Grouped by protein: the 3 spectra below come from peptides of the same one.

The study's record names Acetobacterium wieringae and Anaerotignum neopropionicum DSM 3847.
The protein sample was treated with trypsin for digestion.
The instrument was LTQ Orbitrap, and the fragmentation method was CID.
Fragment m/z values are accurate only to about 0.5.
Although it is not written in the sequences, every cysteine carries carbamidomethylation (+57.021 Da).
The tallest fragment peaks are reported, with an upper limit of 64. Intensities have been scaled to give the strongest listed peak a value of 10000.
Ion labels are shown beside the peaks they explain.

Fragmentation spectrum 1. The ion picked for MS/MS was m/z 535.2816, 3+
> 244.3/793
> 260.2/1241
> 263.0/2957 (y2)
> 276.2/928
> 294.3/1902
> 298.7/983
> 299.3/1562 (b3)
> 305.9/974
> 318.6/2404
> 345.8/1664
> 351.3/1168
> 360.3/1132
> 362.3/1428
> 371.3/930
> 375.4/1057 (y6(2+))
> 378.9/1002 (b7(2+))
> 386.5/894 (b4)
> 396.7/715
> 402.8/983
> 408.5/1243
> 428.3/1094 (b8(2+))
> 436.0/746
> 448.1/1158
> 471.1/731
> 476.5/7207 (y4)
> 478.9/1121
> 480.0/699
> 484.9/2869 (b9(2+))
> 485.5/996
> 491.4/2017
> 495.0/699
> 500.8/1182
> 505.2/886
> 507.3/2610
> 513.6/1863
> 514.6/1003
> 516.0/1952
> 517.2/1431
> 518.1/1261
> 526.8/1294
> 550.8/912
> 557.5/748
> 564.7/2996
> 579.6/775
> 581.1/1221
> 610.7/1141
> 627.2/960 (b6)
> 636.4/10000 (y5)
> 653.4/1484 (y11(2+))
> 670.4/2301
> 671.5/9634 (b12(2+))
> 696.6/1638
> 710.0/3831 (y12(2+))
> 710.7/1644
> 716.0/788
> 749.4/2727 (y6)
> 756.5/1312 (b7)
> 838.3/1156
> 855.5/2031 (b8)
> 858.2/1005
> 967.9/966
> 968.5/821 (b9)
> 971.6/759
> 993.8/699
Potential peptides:
#1 NAISQLEVICGRPF (confident)

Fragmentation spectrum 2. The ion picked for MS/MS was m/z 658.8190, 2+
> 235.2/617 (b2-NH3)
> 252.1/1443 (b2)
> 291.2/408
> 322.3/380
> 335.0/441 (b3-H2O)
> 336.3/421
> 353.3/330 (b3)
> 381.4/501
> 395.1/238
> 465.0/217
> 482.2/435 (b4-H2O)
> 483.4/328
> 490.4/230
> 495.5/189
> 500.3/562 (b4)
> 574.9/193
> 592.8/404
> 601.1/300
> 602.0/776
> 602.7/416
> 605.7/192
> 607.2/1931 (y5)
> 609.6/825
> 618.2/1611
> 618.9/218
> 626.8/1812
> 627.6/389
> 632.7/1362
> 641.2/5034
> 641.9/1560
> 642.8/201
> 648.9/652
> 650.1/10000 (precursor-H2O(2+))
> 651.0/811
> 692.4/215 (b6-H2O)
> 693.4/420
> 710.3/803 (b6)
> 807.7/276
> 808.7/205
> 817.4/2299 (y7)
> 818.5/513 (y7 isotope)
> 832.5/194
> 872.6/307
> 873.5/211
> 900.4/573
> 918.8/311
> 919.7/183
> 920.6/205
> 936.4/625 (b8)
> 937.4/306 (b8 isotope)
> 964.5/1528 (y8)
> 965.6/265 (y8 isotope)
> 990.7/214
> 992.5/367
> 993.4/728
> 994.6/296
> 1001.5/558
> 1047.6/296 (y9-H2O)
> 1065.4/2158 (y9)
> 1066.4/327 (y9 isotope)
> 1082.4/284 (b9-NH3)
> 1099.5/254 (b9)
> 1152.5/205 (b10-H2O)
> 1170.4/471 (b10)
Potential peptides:
#1 NHTM(ox)PIPEYAK (confident)

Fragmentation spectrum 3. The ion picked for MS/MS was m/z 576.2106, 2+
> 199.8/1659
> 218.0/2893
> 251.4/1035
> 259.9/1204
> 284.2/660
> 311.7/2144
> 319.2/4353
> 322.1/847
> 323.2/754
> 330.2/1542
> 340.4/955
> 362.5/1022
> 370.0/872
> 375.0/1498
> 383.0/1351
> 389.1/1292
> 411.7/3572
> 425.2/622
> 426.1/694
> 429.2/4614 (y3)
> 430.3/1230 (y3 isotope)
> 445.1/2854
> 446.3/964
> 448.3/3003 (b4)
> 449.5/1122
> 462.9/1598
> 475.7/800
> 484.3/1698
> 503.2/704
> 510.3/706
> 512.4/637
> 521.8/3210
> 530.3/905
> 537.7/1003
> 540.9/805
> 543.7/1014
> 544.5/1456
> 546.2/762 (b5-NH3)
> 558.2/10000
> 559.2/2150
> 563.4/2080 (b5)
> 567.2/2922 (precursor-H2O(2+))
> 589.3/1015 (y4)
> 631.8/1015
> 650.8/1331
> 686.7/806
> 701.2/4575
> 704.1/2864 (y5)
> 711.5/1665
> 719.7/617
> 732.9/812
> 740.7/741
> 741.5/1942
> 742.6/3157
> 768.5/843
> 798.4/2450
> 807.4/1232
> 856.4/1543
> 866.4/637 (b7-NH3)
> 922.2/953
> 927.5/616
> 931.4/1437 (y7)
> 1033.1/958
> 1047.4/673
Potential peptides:
#1 GYNIDCCSY (fairly confident)

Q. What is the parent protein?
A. R-phenyllactate dehydratase subunit alpha (fldB, A0A136WE19, Anaerotignum neopropionicum).

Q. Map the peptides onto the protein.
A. GYNIDCCSY (80-88), NHTMPIPEYAK (159-169), NAISQLEVICGRPF (178-191).

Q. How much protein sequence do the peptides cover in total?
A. 8% coverage, from 34 of 422 residues.